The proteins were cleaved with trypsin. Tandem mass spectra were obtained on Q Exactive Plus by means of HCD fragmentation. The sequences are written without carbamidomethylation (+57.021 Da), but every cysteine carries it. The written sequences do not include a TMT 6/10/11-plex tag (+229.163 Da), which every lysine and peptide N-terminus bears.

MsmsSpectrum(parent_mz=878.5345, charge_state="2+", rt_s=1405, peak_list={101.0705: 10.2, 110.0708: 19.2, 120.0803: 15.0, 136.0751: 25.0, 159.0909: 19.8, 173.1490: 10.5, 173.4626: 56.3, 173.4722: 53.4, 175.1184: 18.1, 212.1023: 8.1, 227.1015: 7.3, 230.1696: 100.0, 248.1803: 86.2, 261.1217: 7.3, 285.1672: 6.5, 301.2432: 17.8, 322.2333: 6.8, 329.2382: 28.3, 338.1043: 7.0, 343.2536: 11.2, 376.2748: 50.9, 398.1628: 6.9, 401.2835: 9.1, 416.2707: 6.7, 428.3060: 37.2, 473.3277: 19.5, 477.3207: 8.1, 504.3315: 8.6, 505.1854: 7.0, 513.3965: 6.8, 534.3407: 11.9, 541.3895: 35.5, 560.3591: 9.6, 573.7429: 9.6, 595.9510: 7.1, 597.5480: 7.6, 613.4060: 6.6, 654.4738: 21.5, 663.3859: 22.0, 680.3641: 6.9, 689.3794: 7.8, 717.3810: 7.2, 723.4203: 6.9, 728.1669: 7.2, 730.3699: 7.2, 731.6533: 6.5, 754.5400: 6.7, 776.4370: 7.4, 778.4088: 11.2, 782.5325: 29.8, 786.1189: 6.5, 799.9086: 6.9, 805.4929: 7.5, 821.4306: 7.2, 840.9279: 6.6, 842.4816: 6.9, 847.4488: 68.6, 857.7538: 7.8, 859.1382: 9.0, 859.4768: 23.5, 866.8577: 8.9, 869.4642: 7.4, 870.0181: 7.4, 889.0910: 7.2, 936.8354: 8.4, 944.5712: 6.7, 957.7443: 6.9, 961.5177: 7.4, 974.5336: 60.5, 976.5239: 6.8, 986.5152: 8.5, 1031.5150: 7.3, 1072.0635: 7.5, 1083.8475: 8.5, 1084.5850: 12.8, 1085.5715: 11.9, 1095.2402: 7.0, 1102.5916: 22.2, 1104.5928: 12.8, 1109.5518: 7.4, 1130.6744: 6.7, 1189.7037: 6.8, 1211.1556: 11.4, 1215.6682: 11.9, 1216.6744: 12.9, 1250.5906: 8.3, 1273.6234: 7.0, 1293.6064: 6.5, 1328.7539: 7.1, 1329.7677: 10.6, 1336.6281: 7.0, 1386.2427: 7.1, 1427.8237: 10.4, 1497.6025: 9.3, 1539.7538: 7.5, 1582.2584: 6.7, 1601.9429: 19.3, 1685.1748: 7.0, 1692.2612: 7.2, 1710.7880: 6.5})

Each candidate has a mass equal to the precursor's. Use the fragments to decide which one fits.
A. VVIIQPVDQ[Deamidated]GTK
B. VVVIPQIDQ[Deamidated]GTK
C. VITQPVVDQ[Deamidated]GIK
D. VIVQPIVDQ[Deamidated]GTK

Candidate A, VVIIQPVDQ[Deamidated]GTK. Matched b and y ions by option: 15 for A, 9 for B, 3 for C and 9 for D.

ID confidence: near certain, 99%
Assigned peaks:
- whole tag, 230.1696
- y7, 974.5336
- y1, 376.2748
- b2, 428.3060
- b3, 541.3895
- b5, 782.5325
- b1, 329.2382
- y6-H2O, 859.4768
- y8, 1102.5916
- y4, 663.3859
- b4, 654.4738
- a1, 301.2432
- y9 13C, 1216.6744
- y8-H2O, 1084.5850
- y3, 534.3407
- y9, 1215.6682
- y8-NH3, 1085.5715
- y5, 778.4088
- y10 13C, 1329.7677
- y11, 1427.8237
- immonium Q, 101.0705
- y2, 477.3207
- precursor-NH3++, 870.0181
- y10, 1328.7539
- a3, 513.3965
- a5, 754.5400